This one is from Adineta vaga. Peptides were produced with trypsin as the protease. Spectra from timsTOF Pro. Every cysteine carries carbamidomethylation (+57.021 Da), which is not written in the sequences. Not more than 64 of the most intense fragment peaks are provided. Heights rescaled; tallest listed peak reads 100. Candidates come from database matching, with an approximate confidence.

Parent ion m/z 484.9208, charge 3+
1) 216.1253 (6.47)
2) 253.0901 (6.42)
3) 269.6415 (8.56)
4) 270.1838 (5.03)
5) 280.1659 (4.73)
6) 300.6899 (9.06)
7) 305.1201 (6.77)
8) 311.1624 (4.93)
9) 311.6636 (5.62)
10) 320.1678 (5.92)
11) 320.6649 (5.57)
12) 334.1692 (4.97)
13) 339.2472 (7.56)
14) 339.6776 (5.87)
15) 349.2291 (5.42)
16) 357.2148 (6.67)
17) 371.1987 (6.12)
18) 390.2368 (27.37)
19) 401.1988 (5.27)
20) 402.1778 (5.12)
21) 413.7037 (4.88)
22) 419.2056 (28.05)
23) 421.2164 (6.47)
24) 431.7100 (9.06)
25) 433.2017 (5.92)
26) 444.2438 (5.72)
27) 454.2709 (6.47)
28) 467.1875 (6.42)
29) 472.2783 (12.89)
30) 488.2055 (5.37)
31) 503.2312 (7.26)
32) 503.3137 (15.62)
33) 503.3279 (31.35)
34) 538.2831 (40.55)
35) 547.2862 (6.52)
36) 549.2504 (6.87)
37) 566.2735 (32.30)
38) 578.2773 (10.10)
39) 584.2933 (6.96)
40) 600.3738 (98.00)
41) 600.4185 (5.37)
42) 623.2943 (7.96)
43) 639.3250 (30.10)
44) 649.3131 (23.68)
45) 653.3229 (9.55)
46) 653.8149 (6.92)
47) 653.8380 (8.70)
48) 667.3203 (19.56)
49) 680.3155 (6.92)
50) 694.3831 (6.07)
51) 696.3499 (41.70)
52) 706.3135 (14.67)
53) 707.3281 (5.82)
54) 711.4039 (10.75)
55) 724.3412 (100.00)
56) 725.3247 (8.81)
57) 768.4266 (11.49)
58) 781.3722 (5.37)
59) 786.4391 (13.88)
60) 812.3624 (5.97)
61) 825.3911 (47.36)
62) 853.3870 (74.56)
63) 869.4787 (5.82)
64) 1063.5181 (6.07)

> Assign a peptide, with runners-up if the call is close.
FRDFTGEPLKDK
Confidence in the match: 99%
Could also be: none close

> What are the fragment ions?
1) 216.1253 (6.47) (unassigned)
2) 253.0901 (6.42) (unassigned)
3) 269.6415 (8.56) (unassigned)
4) 270.1838 (5.03) (unassigned)
5) 280.1659 (4.73) (unassigned)
6) 300.6899 (9.06) (y5(2+))
7) 305.1201 (6.77) (unassigned)
8) 311.1624 (4.93) (unassigned)
9) 311.6636 (5.62) (unassigned)
10) 320.1678 (5.92) (unassigned)
11) 320.6649 (5.57) (unassigned)
12) 334.1692 (4.97) (b5(2+))
13) 339.2472 (7.56) (unassigned)
14) 339.6776 (5.87) (unassigned)
15) 349.2291 (5.42) (unassigned)
16) 357.2148 (6.67) (internal LKD)
17) 371.1987 (6.12) (unassigned)
18) 390.2368 (27.37) (y3)
19) 401.1988 (5.27) (b3-H2O)
20) 402.1778 (5.12) (b3-NH3)
21) 413.7037 (4.88) (unassigned)
22) 419.2056 (28.05) (b3)
23) 421.2164 (6.47) (unassigned)
24) 431.7100 (9.06) (unassigned)
25) 433.2017 (5.92) (unassigned)
26) 444.2438 (5.72) (y8(2+))
27) 454.2709 (6.47) (unassigned)
28) 467.1875 (6.42) (unassigned)
29) 472.2783 (12.89) (unassigned)
30) 488.2055 (5.37) (unassigned)
31) 503.2312 (7.26) (unassigned)
32) 503.3137 (15.62) (y4)
33) 503.3279 (31.35) (unassigned)
34) 538.2831 (40.55) (unassigned)
35) 547.2862 (6.52) (unassigned)
36) 549.2504 (6.87) (b4-NH3)
37) 566.2735 (32.30) (b4)
38) 578.2773 (10.10) (unassigned)
39) 584.2933 (6.96) (unassigned)
40) 600.3738 (98.00) (y5)
41) 600.4185 (5.37) (unassigned)
42) 623.2943 (7.96) (unassigned)
43) 639.3250 (30.10) (a5)
44) 649.3131 (23.68) (b5-H2O)
45) 653.3229 (9.55) (unassigned)
46) 653.8149 (6.92) (unassigned)
47) 653.8380 (8.70) (unassigned)
48) 667.3203 (19.56) (b5)
49) 680.3155 (6.92) (unassigned)
50) 694.3831 (6.07) (unassigned)
51) 696.3499 (41.70) (a6)
52) 706.3135 (14.67) (unassigned)
53) 707.3281 (5.82) (unassigned)
54) 711.4039 (10.75) (y6-H2O)
55) 724.3412 (100.00) (b6)
56) 725.3247 (8.81) (unassigned)
57) 768.4266 (11.49) (y7-H2O)
58) 781.3722 (5.37) (unassigned)
59) 786.4391 (13.88) (y7)
60) 812.3624 (5.97) (unassigned)
61) 825.3911 (47.36) (a7)
62) 853.3870 (74.56) (b7)
63) 869.4787 (5.82) (y8-H2O)
64) 1063.5181 (6.07) (b9)

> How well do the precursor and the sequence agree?
The theoretical m/z is 484.9209, which gives an error of -0.2 ppm.

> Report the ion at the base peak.
m/z: 724.3412 | Ion: b6 | Description: the first 6 residues (FRDFTG), charge 1+